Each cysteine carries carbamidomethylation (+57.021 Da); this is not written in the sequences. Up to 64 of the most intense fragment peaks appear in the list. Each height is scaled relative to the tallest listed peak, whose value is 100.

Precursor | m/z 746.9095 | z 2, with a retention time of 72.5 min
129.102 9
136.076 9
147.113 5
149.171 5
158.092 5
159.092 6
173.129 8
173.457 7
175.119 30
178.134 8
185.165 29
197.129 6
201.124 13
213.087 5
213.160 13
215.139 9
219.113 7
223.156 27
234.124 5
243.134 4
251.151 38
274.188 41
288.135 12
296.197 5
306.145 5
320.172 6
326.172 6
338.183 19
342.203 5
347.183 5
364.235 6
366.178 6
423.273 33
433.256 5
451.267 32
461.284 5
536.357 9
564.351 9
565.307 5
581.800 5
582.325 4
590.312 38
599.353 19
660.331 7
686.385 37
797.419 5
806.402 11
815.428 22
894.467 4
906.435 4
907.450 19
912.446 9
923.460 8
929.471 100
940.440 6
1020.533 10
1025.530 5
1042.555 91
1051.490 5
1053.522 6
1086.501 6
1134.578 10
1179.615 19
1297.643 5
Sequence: ISLHLNESPVEVR
Match probability: 0.99
Alternatives: none found
Modified residues: none
Molecular formula: C65H109N19O21
Calculated mass: 1491.8045 Da
Precursor error: -0.1 ppm
Explained intensity: 71%
From protein: Pyridine nucleotide-disulfide oxidoreductase (ndh, D5RCL2)
Residues: 210-222
Observed mass: 1491.804 Da
Stretches of unproven order: I1-S2, P9-E11
Ions assigned:
129.102 9 none
136.076 9 none
147.113 5 none
149.171 5 none
158.092 5 y1-NH3
159.092 6 none
173.129 8 a2
173.457 7 none
175.119 30 y1
178.134 8 none
185.165 29 none
197.129 6 int PV
201.124 13 b2
213.087 5 none
213.160 13 none
215.139 9 none
219.113 7 none
223.156 27 int LH-CO
234.124 5 none
243.134 4 none
251.151 38 int LH
274.188 41 y2
288.135 12 none
296.197 5 b3-H2O
306.145 5 none
320.172 6 int SLH-H2O
326.172 6 int PVE
338.183 19 int SLH
342.203 5 none
347.183 5 none
364.235 6 int LHL
366.178 6 none
423.273 33 a4
433.256 5 b4-H2O
451.267 32 b4
461.284 5 none
536.357 9 a5
564.351 9 b5
565.307 5 none
581.800 5 y10-NH3 2+
582.325 4 y5-NH3
590.312 38 y10 2+
599.353 19 y5
660.331 7 none
686.385 37 y6
797.419 5 y7-H2O
806.402 11 none
815.428 22 y7
894.467 4 b8
906.435 4 none
907.450 19 none
912.446 9 y8-NH3
923.460 8 none
929.471 100 y8
940.440 6 none
1020.533 10 none
1025.530 5 y9-NH3
1042.555 91 y9
1051.490 5 none
1053.522 6 none
1086.501 6 none
1134.578 10 none
1179.615 19 y10
1297.643 5 none

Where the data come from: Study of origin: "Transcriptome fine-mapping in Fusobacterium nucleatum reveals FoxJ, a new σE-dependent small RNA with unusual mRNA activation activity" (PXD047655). The sample was sourced from Fusobacterium nucleatum subsp. nucleatum ATCC 23726. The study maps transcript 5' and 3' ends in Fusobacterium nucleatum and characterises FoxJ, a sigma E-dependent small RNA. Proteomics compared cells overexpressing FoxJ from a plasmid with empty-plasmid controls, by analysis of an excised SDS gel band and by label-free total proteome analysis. Experimental condition: strain: ATCC 23726; material: cells; genome: NZ_CP028109.1. The peptides come from proteins digested with trypsin. Spectra from Orbitrap Fusion, fragmentation method HCD.